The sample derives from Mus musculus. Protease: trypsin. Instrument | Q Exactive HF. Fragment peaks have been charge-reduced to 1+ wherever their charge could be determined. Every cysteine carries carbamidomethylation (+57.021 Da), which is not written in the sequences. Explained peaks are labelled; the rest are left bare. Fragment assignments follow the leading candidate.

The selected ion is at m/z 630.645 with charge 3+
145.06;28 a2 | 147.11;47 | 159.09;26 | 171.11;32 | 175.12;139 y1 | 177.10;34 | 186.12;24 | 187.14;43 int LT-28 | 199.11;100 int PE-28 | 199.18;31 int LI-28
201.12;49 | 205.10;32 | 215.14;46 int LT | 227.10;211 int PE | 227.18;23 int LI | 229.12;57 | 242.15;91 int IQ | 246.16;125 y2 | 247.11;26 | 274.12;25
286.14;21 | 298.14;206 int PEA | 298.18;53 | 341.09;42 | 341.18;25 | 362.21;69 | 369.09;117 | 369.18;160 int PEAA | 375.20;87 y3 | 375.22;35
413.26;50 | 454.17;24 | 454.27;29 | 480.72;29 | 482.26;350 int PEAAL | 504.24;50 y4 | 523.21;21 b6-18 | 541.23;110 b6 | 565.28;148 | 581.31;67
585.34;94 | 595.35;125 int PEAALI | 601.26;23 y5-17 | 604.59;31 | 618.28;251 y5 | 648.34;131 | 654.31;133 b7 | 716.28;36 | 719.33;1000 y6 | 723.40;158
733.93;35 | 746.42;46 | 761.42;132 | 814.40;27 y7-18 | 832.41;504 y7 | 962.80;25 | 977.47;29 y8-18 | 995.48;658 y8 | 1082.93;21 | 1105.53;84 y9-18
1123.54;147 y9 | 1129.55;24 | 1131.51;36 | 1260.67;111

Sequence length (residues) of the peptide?
17 amino acid residues.

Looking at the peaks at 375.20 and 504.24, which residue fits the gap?
The gap is 129.04, which matches glutamate (E), residue mass 129.04.

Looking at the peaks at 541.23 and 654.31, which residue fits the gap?
The gap comes to 113.08. The residue that fits is leucine or isoleucine (L/I), residue mass 113.08.

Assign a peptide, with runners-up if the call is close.
GDPEAALIQYLTNEEAR
Match probability: 99%

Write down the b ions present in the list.
b6 and b7.

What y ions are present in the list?
y1, y2, y3, y4, y5, y6, y7, y8 and y9.